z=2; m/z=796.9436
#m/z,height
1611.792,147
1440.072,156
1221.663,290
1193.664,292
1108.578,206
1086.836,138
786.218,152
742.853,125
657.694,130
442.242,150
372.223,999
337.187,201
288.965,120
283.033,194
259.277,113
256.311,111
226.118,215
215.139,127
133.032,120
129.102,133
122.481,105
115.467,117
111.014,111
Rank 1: DRFVFLTQTLPQK
Probability correct: 0.60
Next best: none of these, probability 0.40
Observed mass: 1591.873 Da
Fragment ions:
y1-H2O	129.102
y3	372.223
b9	1108.578
a10	1193.664
b10	1221.663

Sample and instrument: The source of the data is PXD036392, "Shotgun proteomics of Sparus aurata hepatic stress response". Sample species: Sparus aurata. Sample details: material: liver; trial: overcrowding; time: 54 days. The proteins had been digested by trypsin. The instrument was Q Exactive.